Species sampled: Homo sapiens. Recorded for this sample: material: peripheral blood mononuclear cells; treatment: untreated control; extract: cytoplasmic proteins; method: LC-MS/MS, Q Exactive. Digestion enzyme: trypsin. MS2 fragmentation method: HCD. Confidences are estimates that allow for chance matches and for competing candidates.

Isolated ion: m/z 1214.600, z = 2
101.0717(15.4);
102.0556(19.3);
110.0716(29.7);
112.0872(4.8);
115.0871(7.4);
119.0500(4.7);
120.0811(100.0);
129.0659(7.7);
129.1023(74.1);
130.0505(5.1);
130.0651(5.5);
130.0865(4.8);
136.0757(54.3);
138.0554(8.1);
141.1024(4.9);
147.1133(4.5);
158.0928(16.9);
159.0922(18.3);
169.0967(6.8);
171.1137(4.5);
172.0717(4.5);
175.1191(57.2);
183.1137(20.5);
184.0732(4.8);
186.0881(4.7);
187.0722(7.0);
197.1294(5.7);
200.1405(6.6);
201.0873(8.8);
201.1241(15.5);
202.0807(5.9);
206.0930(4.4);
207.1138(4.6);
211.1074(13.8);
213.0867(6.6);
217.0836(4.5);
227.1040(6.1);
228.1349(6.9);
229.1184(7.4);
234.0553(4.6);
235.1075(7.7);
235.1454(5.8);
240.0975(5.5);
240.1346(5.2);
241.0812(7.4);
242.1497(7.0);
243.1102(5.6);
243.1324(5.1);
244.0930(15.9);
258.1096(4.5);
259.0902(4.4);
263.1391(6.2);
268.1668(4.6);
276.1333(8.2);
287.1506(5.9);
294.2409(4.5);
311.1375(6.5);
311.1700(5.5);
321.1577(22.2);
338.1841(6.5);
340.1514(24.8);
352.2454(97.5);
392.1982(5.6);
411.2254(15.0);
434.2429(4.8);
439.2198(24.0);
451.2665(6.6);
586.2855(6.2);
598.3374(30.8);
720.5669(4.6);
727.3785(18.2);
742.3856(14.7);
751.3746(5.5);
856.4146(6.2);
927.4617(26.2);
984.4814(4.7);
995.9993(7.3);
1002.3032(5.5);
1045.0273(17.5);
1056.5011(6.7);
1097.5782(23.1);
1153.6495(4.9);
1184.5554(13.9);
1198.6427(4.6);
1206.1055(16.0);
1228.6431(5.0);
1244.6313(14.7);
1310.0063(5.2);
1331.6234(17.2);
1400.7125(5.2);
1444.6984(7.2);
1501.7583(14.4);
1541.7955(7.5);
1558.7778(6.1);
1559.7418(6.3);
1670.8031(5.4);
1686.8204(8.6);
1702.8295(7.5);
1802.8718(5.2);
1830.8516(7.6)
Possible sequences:
1. (pyro)-QVEVFRQNLFQEAEEFLYR: 99%
Modified residues: cyclisation to pyroglutamate on the N-terminus
Formula: C112H162N28O33
Calculated monoisotopic mass: 2427.1859 Da
Explained intensity: 60%
Backbone bonds with an ion: 17 of 18
Organism: Homo sapiens
Neutral mass: 2427.185 Da
Annotated peaks: 120.0811 imm(F) | 175.1191 y1 | 136.0757 imm(Y) | 598.3374 y4 | 927.4617 y7 | 340.1514 b3 | 439.2198 b4 | 1097.5782 b9 | 321.1577 y2-NH3 | 183.1137 a2 | 102.0556 imm(E) | 727.3785 y5 | 1045.0273 y16 2+ | 1331.6234 y10 | 158.0928 y1-NH3 | 1206.1055 precursor-NH3 2+ | 201.1241 int(VE-CO) | 101.0717 imm(Q) | 411.2254 a4 | 1244.6313 b10 | 742.3856 b6 | 1501.7583 b12 | 1184.5554 y9 | 211.1074 b2 | 201.0873 int(EA) | 1686.8204 y13 | 276.1333 int(FQ) | 1830.8516 b15 | 229.1184 int(VE) | 241.0812 int(EE-H2O) | 1444.6984 y11 | 228.1349 int(NL) | 1056.5011 y8 | 200.1405 int(NL-CO) | 451.2665 y3 | 338.1841 y2 | 586.2855 b5 | 856.4146 y6 | 1558.7778 y12 | 243.1102 int(QN) | 240.0975 int(QE-H2O) | 751.3746 b12 2+ | 1802.8718 a15 | 434.2429 y3-NH3 | 112.0872 imm(R-NH3) | 984.4814 b8 | 258.1096 int(QE) | 259.0902 int(EE)